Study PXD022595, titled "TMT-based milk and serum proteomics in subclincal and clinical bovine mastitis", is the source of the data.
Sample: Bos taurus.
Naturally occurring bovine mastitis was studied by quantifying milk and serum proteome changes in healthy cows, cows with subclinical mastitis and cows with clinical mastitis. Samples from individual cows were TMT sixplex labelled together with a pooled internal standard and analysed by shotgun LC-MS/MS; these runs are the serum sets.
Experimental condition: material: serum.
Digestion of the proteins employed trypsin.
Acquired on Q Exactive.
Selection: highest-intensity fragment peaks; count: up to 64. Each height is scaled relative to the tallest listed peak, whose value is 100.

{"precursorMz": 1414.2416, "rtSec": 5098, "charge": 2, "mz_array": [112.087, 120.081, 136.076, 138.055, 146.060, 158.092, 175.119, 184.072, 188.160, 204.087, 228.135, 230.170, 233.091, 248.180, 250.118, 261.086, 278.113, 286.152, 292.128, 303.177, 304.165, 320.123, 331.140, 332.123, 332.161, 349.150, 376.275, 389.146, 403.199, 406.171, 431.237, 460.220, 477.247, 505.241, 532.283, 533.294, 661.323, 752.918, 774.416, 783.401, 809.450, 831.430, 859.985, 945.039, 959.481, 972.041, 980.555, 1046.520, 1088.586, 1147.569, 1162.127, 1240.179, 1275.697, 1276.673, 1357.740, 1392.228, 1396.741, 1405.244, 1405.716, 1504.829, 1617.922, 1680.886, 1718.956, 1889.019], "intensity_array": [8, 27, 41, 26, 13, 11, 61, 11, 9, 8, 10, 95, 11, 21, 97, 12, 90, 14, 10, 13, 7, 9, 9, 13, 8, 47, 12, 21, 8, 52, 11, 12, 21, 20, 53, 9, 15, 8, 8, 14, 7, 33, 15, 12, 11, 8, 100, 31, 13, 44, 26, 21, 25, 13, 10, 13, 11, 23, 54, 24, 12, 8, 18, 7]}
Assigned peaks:
ion	m/z
y1	175.119
y2	303.177
y3	431.237
y4	532.283
y5	661.323
y6	774.416
y7	831.430
y8	959.481
y9	1046.520
y10	1147.569
y11	1504.829
y12	1617.922
y13	1718.956
y13(2+)	859.985
y15(2+)	945.039
y16(2+)	980.555
y18(2+)	1088.586
y19(2+)	1162.127
y21(2+)	1240.179
y22(2+)	1275.697
b2	278.113
b3	349.150
b4	406.171
b5	505.241
y1-NH3	158.092
y2-NH3	286.152
y16-NH3(2+)	972.041
b2-NH3	261.086
b3-H2O	331.140
b3-NH3	332.123
b4-NH3	389.146
a2	250.118
a5	477.247
precursor-H2O(2+)	1405.244
precursor-NH3(2+)	1405.716
internal AGV	228.135
internal YAG	292.128
internal GVF	304.165
imm R-NH3	112.087
imm F	120.081
imm Y	136.076
intact tag	230.170
Potential peptides:
1. NYAGVFTDAGLTLK[TMT6plex]TSQGLETQQR | 99%
Molecular formula: C120[13C]4H200N33[15N]O41
Calculated mass: 2826.4715 Da
Share of listed intensity explained: 83%
Measured neutral mass: 2826.469 Da